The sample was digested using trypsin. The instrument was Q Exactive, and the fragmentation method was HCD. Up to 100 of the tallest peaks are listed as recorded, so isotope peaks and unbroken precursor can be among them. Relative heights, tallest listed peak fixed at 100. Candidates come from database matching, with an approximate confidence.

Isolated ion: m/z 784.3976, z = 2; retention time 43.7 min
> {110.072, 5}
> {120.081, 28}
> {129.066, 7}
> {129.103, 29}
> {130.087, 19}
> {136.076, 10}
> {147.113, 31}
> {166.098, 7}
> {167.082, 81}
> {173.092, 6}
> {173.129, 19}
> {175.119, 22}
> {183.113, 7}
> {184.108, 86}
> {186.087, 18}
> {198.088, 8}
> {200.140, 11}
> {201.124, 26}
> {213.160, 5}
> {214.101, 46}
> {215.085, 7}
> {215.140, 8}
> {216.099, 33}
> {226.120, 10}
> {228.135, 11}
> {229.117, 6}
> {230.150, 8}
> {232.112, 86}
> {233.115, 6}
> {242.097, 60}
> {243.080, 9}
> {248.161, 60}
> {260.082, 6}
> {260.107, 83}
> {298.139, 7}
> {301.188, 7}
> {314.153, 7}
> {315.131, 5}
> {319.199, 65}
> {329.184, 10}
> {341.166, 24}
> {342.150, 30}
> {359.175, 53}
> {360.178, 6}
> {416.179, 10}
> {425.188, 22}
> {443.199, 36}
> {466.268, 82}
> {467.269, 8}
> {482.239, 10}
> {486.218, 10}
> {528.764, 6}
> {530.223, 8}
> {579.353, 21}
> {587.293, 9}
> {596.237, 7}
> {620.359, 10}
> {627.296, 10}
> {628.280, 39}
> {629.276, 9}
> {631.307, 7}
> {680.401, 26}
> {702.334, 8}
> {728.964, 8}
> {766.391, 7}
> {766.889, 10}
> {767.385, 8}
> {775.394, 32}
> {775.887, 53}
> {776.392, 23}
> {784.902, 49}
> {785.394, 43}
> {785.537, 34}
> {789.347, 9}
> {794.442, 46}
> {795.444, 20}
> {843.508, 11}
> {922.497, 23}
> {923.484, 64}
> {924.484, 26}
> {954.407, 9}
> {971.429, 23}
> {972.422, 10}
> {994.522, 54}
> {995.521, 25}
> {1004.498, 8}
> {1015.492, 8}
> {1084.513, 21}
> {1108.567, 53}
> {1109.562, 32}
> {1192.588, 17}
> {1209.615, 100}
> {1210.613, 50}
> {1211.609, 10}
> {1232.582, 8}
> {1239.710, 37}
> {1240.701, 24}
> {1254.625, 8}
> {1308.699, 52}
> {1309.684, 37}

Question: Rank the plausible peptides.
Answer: QMVTNAENTLFATK
How sure: 99%

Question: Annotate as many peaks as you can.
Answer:
- Imm-F, 120.081
- y1-H2O, 129.103
- y1-NH3, 130.087
- y1, 147.113
- internal AT, 173.092
- internal VT-CO, 173.129
- internal VT-H2O, 183.113
- internal NA, 186.087
- internal TN-H2O, 198.088
- internal VT, 201.124
- internal TL, 215.140
- internal TN, 216.099
- y2-H2O, 230.150
- a2, 232.112
- a2 iso1, 233.115
- b2-H2O, 242.097
- b2-NH3, 243.080
- y2, 248.161
- b2, 260.107
- y3-H2O, 301.188
- internal NAE, 315.131
- y3, 319.199
- internal NTL, 329.184
- b3-H2O, 341.166
- b3-NH3, 342.150
- b3, 359.175
- b3 iso1, 360.178
- internal TNAE, 416.179
- b4-NH3, 443.199
- y4, 466.268
- y4 iso1, 467.269
- y5, 579.353
- b6-H2O, 627.296
- b6-NH3, 628.280
- y6, 680.401
- prec-H2O 2+, 775.394
- prec-NH3 2+, 775.887
- prec-NH3 2+ iso1, 776.392
- y7, 794.442
- y7 iso1, 795.444
- y8, 923.484
- y8 iso1, 924.484
- b9-H2O, 971.429
- y9, 994.522
- y9 iso1, 995.521
- b10-H2O, 1084.513
- y10, 1108.567
- y10 iso1, 1109.562
- y11-NH3, 1192.588
- y11, 1209.615
- y11 iso1, 1210.613
- y11 iso2, 1211.609

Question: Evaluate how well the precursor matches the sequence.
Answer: Since the calculated m/z is 784.3929, the error works out to +6.0 ppm.